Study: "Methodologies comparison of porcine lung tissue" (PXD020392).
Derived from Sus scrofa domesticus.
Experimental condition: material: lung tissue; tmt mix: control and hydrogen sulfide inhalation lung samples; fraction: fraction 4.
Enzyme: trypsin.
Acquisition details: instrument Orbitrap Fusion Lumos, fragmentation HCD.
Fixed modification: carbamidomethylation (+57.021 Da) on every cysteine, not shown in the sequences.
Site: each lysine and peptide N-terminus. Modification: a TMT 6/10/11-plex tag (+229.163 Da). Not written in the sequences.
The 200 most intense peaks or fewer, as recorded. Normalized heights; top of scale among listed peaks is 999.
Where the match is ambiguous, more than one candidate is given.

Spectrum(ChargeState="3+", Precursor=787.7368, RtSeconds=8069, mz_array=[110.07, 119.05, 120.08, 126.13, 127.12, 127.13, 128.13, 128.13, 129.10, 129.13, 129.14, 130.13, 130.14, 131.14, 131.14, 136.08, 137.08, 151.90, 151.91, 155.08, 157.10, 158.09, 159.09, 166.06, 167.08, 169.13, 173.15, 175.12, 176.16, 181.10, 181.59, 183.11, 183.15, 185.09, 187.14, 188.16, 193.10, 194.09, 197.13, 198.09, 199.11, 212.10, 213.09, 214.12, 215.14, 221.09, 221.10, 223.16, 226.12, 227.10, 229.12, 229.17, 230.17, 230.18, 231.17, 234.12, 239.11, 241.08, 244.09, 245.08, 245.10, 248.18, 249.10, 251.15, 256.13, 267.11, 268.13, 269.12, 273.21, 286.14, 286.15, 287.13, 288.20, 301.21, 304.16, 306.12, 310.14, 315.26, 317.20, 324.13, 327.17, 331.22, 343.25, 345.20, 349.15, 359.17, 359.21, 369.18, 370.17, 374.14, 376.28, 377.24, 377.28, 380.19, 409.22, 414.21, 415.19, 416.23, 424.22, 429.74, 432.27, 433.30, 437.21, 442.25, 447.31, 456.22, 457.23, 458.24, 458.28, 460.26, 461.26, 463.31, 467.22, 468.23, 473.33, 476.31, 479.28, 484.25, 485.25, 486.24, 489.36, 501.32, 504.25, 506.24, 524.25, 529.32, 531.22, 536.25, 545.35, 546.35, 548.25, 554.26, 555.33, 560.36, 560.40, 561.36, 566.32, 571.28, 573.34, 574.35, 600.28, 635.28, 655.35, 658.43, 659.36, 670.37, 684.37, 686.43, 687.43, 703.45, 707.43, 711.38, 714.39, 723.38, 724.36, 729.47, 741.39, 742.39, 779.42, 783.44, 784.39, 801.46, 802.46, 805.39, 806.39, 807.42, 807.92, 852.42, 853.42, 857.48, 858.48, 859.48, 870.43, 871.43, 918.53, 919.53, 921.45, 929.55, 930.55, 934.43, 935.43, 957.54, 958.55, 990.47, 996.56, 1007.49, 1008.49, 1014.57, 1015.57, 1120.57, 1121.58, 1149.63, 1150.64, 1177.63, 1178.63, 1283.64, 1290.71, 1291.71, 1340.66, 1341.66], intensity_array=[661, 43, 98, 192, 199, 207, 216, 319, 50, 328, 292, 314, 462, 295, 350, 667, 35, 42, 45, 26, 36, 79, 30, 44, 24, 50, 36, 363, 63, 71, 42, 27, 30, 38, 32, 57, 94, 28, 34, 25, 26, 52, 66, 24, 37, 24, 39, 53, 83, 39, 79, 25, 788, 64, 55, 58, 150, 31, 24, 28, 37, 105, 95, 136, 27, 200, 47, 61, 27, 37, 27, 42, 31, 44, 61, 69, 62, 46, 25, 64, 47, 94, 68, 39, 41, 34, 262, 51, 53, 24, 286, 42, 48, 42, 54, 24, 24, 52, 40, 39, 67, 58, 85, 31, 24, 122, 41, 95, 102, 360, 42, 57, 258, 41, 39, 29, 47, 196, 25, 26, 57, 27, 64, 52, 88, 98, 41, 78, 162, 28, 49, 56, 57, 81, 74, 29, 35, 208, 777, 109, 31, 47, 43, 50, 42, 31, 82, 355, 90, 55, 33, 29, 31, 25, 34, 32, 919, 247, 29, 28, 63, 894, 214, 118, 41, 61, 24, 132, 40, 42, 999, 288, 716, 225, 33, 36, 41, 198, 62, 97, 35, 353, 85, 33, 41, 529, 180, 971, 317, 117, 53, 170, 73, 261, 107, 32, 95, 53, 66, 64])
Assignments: 175.12 (y1 +R) | 304.16 (y2 +E) | 548.25 (y4 +PM[Oxidation]) | 635.28 (y5 +S) | 805.39 (y7 +GL) | 934.43 (y8 +E) | 536.25 (y9++ +H) | 359.21 (b1 +E) | 460.26 (b2 +T) | 573.34 (b3 +L) | 686.43 (b4 +L) | 801.46 (b5 +N[Deamidated]) | 858.48 (b6 +G) | 957.54 (b7 +V) | 1014.57 (b8 +G) | 1177.63 (b9 +Y) | 1290.71 (b10 +L) | 714.39 (b11++ +H) | 807.42 (b13++ +EG) | 158.09 (y1-NH3) | 286.15 (y2-H2O) | 287.13 (y2-NH3) | 484.25 (y4-CH4SO) | 531.22 (y4-NH3) | 571.28 (y5-CH4SO) | 684.37 (y6-CH4SO) | 741.39 (y7-CH4SO) | 870.43 (y8-CH4SO) | 1007.49 (y9-CH4SO) | 504.25 (y9-CH4SO++) | 1120.57 (y10-CH4SO) | 1283.64 (y11-CH4SO) | 1340.66 (y12-CH4SO) | 442.25 (b2-H2O) | 555.33 (b3-H2O) | 783.44 (b5-H2O) | 996.56 (b8-H2O) | 331.22 (a1) | 432.27 (a2) | 545.35 (a3) | 658.43 (a4) | 929.55 (a7) | 1149.63 (a9) | 129.10 (int GV-CO) | 157.10 (int GV) | 167.08 (int SP-H2O) | 185.09 (int SP) | 187.14 (int TL-CO) | 193.10 (int GY-CO) | 197.13 (int TL-H2O) | 214.12 (int GVG) | 215.14 (int TL) | 221.09 (int GY) | 223.16 (int LH-CO) | 229.12 (int LN[Deamidated]) | 239.11 (int HE-CO) | 245.10 (int PM[Oxidation]) | 249.10 (int HE-H2O) | 251.15 (int LH) | 267.11 (int HE) | 286.14 (int LN[Deamidated]G) | 306.12 (int HEG-H2O) | 324.13 (int HEG) | 374.14 (int PM[Oxidation]E) | 380.19 (int LHE) | 414.21 (int YLH) | 437.21 (int LHEG) | 110.07 (H immonium) | 136.08 (Y immonium) | 230.17 (whole tag) | 126.13 (reporter) | 127.12 (reporter) | 127.13 (reporter) | 128.13 (reporter) | 128.13 (reporter) | 129.13 (reporter) | 129.14 (reporter) | 130.13 (reporter) | 130.14 (reporter) | 131.14 (reporter) | 131.14 (reporter) | 137.08 (Y immonium iso1) | 231.17 (whole tag iso1) | 461.26 (b2 iso1) | 485.25 (y4-CH4SO iso1) | 546.35 (a3 iso1) | 574.35 (b3 iso1) | 687.43 (b4 iso1) | 742.39 (y7-CH4SO iso1) | 802.46 (b5 iso1) | 806.39 (y7 iso1) | 807.92 (b13++ iso1) | 859.48 (b6 iso1) | 871.43 (y8-CH4SO iso1) | 930.55 (a7 iso1) | 935.43 (y8 iso1) | 958.55 (b7 iso1) | 1008.49 (y9-CH4SO iso1) | 1015.57 (b8 iso1) | 1121.58 (y10-CH4SO iso1) | 1150.64 (a9 iso1) | 1178.63 (b9 iso1) | 1291.71 (b10 iso1) | 1341.66 (y12-CH4SO iso1)
Interpretation: ETLLN[Deamidated]GVGYLHEGLSPM[Oxidation]ER
ID confidence: 0.55
Other candidates: ETLLN[Deamidated]GVGYLHEGLSP[Oxidation]MER 0.45